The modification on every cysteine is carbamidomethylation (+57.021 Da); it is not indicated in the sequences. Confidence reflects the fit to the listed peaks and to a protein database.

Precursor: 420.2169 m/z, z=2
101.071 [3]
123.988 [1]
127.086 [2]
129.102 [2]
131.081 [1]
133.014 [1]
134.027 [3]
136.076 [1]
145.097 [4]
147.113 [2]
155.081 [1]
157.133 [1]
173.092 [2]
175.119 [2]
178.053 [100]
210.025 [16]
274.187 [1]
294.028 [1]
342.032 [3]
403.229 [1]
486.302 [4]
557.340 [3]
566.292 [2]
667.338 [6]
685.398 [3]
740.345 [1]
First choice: TATYEVR, 90%
Mods: none
Chemical formula: C36H58N10O13
Precursor mass error: +0.9 ppm
Matched intensity: 12%
Bonds covered: 5 of 6
Observed mass: 838.419 Da
Residues whose order the peaks leave open: T1-A2
Fragment assignments: {"667.338": "y5", "145.097": "a2", "173.092": "b2", "566.292": "y4", "175.119": "y1", "274.187": "y2", "136.076": "immonium Y", "155.081": "b2-18", "403.229": "y3"}

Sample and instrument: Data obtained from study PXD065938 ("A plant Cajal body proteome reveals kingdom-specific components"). Organism(s): Nicotiana benthamiana. Recorded for this sample: material: leaf nuclear fractions and isolated Cajal bodies; extract: fluorescence-activated sorted nuclei and particles, crosslink reversed; method: label-free, Orbitrap Exploris 480, top20 HCD; pooled peak list. Proteolysis: trypsin. Note that fragments of known charge are reported as if singly charged.